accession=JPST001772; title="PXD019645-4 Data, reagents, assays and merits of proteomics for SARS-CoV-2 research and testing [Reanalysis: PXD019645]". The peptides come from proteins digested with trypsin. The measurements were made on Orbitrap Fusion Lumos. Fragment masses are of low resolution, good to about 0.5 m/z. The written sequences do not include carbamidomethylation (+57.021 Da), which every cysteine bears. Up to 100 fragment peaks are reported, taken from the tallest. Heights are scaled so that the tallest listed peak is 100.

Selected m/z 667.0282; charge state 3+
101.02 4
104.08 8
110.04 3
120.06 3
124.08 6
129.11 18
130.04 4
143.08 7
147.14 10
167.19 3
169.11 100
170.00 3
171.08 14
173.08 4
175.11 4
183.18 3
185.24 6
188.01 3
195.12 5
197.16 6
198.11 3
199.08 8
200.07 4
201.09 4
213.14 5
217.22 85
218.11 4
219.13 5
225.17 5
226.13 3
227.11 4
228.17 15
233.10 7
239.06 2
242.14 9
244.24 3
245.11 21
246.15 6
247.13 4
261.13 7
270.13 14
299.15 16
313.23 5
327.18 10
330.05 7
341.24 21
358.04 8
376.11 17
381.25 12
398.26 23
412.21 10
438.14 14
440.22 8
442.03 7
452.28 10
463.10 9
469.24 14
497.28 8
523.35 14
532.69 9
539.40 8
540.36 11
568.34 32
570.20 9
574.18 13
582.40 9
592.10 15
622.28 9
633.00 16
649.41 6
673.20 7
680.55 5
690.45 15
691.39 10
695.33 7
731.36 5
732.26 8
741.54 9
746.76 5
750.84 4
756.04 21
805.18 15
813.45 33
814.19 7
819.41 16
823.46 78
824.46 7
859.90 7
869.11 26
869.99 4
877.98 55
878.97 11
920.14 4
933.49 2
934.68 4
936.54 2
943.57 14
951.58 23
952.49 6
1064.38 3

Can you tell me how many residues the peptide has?
Peptide length = 17 residues.

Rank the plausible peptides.
LMEDMDTVIKPRPQVVK (99%)

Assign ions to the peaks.
147.14  y1
570.20  y5
823.46  y7
412.21  y7^2+
951.58  y8
532.69  y9^2+
582.40  y10^2+
633.00  y11^2+
690.45  y12^2+
756.04  y13^2+
813.45  y14^2+
877.98  y15^2+
943.57  y16^2+
245.11  b2
129.11  y1-H2O
327.18  y3-H2O
227.11  b2-H2O
217.22  a2
104.08  Imm-M
824.46  y7 M+1
952.49  y8 M+1

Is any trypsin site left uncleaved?
Zero missed sites.

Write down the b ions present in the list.
b2.

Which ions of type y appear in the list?
y1, y5, y7, y8, y9, y10, y11, y12, y13, y14, y15 and y16.